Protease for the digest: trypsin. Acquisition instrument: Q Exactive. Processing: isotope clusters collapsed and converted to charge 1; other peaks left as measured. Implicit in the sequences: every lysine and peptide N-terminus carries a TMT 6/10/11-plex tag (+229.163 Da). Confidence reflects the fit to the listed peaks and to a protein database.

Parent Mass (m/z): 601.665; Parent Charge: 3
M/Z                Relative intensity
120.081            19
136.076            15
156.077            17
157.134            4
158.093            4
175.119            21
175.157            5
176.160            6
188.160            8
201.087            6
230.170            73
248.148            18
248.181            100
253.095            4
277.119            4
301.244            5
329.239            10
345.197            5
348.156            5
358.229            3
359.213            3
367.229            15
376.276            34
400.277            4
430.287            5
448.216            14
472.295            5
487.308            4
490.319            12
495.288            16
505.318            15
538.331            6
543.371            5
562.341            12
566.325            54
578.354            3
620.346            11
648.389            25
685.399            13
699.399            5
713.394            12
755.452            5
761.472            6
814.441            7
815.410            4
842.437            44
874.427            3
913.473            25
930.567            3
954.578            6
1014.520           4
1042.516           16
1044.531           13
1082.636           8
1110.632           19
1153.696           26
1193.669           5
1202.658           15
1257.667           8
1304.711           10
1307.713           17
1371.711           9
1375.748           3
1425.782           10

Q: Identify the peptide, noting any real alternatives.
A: HQAFEAEIASNK
Probability: 99%

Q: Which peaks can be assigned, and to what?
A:
376.276 → y1
490.319 → y2
648.389 → y4
761.472 → y5
367.229 → b1
495.288 → b2
248.148 → b2 2+
566.325 → b3
713.394 → b4
842.437 → b5
913.473 → b6
1042.516 → b7
538.331 → a3
685.399 → a4
814.441 → a5
1014.520 → a7
348.156 → int. AFE
120.081 → imm F
230.170 → intact tag

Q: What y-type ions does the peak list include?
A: y1, y2, y4 and y5.

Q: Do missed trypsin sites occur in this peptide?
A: No, none.

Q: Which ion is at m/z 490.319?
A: mz=490.319; ion=y2; description=the last 2 residues (NK), charge 1+

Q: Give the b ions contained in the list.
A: b1, b2, b3, b4, b5, b6 and b7.